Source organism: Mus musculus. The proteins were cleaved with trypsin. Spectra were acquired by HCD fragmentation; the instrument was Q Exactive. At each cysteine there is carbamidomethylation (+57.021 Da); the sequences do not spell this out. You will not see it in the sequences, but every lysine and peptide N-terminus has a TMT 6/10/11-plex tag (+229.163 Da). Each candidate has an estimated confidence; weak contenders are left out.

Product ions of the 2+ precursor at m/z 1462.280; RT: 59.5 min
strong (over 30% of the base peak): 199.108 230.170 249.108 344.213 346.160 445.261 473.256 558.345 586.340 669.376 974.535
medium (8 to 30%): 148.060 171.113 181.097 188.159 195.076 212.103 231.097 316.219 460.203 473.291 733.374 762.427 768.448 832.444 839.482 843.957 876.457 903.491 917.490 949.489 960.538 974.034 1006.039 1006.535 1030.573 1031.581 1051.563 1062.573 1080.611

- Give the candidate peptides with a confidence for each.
  NEIM(ox)VAPDKDYFLIVIQNPTE, probability 0.99

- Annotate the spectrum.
  148.060 y1, 171.113 int(VA), 181.097 int(PT-H2O), 199.108 int(PT), 212.103 int(NP), 230.170 cleaved tag, 231.097 y2-H2O, 249.108 y2, 316.219 a1, 344.213 b1, 346.160 y3, 445.261 a2, 460.203 y4, 473.256 b2, 473.291 int(DK), 558.345 a3, 586.340 b3, 669.376 b4-CH4SO, 733.374 b4, 768.448 b5-CH4SO, 832.444 b5, 839.482 b6-CH4SO, 949.489 b12++, 1006.039 b13++, 1006.535 b13++ isotope, 1051.563 b8-CH4SO, 1062.573 b14++

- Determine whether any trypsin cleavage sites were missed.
  Cleavage did not occur after K9; the total is 1.

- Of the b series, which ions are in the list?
  b1, b2, b3, b4, b5, b12, b13 and b14.

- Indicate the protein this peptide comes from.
  Dynein light chain roadblock-type 1 (Dynlrb1, P62627), residues 76 to 96.